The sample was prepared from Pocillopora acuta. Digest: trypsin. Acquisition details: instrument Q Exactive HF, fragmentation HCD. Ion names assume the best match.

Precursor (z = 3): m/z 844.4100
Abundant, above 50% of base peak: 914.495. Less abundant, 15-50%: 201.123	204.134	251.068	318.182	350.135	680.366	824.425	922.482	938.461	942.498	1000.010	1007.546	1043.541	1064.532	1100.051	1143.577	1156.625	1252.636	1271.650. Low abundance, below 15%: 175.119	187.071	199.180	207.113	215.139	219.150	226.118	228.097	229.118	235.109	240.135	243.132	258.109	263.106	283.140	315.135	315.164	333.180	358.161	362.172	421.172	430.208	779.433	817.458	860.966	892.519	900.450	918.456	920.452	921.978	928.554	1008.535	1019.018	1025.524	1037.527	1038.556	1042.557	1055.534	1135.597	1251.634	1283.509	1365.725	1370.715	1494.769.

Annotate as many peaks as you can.
204.134: y2, 228.097: b3-H2O, 315.135: b4-H2O, 315.164: y3-H2O, 333.180: y3, 680.366: y6, 779.433: y7, 817.458: y15++, 860.966: y16++, 892.519: y8, 942.498: y17++, 1000.010: y18++, 1007.546: y9, 1055.534: y19-H2O++, 1064.532: y19++, 1100.051: b21++, 1143.577: y21++, 1283.509: b13

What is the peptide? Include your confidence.
GSTSAEDYSGGRDIKDLVSFIEGK
Probability correct: 99%
Other contenders: none